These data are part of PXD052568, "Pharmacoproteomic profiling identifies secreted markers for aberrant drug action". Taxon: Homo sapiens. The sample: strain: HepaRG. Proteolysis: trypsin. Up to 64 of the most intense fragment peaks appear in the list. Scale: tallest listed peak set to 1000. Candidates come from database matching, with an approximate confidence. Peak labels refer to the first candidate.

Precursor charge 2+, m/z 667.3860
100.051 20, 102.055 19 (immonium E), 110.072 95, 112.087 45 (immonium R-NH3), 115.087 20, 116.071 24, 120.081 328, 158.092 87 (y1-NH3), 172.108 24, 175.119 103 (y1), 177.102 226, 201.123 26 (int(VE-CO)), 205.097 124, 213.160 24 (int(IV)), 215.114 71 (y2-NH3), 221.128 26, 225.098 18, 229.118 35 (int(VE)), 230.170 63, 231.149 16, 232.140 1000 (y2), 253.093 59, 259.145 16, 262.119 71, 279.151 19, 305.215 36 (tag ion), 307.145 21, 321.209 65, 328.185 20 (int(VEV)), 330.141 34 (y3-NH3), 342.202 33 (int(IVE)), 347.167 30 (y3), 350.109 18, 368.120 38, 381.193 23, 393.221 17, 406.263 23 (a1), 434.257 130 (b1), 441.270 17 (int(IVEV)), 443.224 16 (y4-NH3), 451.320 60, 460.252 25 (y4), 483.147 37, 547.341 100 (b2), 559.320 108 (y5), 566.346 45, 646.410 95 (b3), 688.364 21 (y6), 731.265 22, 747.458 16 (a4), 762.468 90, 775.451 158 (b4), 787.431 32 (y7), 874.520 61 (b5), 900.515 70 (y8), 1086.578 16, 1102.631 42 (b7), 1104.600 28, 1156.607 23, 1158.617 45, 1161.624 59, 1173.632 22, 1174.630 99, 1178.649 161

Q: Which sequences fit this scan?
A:
  (tmtpro)-EIVEVLDGR	99%

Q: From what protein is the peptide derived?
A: Coiled-coil and C2 domain-containing protein 1B (CC2D1B, Q5T0F9), residues 813 to 821.

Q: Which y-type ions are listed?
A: y1, y2, y3, y4, y5, y6, y7 and y8.

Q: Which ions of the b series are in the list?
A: b1, b2, b3, b4, b5 and b7.